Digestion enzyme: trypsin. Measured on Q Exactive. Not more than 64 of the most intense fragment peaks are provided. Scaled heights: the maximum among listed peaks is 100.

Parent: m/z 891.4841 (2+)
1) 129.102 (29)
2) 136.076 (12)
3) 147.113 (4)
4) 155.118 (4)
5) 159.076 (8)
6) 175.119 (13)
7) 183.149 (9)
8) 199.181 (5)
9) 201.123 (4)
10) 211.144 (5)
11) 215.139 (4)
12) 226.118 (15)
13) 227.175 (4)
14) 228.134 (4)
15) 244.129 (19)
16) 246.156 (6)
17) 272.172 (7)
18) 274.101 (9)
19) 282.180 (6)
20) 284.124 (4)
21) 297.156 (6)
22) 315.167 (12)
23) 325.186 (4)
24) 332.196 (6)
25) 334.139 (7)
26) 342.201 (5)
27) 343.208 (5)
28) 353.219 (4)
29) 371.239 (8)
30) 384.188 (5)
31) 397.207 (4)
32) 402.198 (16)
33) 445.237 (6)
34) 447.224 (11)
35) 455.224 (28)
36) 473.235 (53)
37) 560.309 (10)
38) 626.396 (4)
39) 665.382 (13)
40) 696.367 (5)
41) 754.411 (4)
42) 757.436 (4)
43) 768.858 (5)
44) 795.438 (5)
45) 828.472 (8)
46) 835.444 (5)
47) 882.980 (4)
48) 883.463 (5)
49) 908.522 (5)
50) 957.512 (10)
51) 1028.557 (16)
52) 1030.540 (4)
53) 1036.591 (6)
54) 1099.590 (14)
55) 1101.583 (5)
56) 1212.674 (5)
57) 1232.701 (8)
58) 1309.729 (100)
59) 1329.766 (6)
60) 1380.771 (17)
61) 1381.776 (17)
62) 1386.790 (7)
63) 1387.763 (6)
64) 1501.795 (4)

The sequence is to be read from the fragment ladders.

The neutral mass is 1780.954 Da for the 2+ precursor at m/z 891.4841.

Beginning at water plus a proton (19.018), read the y ions from the C-terminus:
y1 175.119: +156.101 = R
y2 272.172: +97.053 = P
y3 343.208: +71.036 = A
y(n) 626.396: +283.188 = unidentified residues
y(n) 757.436: +131.040 = M
y(n) 828.472: +71.036 = A
y(n) 957.512: +129.040 = E
y(n) 1028.557: +71.045 = A
y(n) 1099.590: +71.033 = A
y(n) 1212.674: +113.084 = L/I
y(n) 1309.729: +97.055 = P
y(n) 1380.771: +71.042 = A
What is left from the last y ion to MH+: 401.19 = unidentified residues

Start at 1.007 (a proton) and follow the b series from the N-terminus:
b2 159.076: +158.069 = a gap, perhaps A + S, or G + T
b3 274.101: +115.025 = D
b4 402.198: +128.097 = K
b5 473.235: +71.037 = A
b(n) 754.411: +281.176 = unidentified residues

From these steps alone: [gap 158.069]DKAPLAAEAM[gap 283.188]APR. Leu and Ile weigh the same, so both are written L.

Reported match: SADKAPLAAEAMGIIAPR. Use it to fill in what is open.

Gap 158.069 -> SA (158.069)
Gap 283.188 -> GII (283.190)
Its calculated mass is 1780.951 Da, and the precursor gives 1780.954.

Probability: 0.99
Fragment assignments:
175.119  y1 +R
272.172  y2 +P
343.208  y3 +A
626.396  y6 +GII
757.436  y7 +M
828.472  y8 +A
957.512  y9 +E
1028.557  y10 +A
1099.590  y11 +A
1212.674  y12 +L
1309.729  y13 +P
1380.771  y14 +A
159.076  b2 +SA
274.101  b3 +D
402.198  b4 +K
473.235  b5 +A
754.411  b8 +PLA
384.188  b4-H2O
455.224  b5-H2O
445.237  a5
882.980  precursor-NH3²⁺
183.149  int PL-CO
199.181  int II-CO
211.144  int PL
227.175  int II
244.129  int DK
282.180  int APL
315.167  int ADK
353.219  int APLA
1381.776  y14+i